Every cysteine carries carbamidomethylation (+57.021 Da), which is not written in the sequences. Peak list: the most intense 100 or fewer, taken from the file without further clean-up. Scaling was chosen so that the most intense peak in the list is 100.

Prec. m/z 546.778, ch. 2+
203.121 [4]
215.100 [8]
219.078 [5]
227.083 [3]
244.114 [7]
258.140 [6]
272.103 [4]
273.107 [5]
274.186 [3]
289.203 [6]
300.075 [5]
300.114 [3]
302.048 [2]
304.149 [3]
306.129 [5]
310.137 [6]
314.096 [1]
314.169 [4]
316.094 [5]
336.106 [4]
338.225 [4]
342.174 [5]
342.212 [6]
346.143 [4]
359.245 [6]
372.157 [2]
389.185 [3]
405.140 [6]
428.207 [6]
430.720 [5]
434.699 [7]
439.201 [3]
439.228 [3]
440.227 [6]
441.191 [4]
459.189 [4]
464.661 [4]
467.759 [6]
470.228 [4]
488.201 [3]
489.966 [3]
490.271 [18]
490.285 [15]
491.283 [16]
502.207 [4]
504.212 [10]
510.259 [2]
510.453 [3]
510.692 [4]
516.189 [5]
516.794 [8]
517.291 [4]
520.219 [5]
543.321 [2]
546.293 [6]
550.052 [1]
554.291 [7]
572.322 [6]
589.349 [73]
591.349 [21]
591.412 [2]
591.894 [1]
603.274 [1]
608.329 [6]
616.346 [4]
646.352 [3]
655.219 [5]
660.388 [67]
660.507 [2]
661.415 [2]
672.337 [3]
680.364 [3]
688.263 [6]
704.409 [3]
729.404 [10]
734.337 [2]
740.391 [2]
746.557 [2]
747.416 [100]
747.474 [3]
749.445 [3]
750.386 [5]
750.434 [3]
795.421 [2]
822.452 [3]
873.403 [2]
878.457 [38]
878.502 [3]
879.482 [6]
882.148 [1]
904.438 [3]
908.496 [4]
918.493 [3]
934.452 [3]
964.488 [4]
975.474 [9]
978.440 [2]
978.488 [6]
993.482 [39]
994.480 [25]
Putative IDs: {"VDMSAVMALR": "99%"}
Modified residues: none; Calculated mass: 1091.5467 Da; Backbone bonds with an ion: 7 of 9; From protein: Dihydrolipoyllysine-residue succinyltransferase component of 2-oxoglutarate dehydrogenase complex (sucB, A0A0H3C529); Protein positions: 205-214; Order taken from the database: A8-R10
Marked peaks:
747.416: y7
589.349: y5
660.388: y6
993.482: y9
878.457: y8
994.480: y9+i
490.285: y4
729.404: y7-H2O
504.212: b5
975.474: y9-H2O
215.100: b2
572.322: y5-NH3
359.245: y3
342.212: y3-NH3
430.720: y8-H2O^2
219.078: internal-MS
346.143: b3
389.185: internal-MSAV
603.274: b6

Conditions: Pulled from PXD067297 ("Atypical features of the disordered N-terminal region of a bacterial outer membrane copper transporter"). Material from Caulobacter vibrioides NA1000 was analysed. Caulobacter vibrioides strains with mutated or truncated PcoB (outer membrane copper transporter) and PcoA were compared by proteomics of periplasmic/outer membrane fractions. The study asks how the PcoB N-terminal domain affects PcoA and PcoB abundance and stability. Cleaved with trypsin. Analysis was carried out on timsTOF Pro.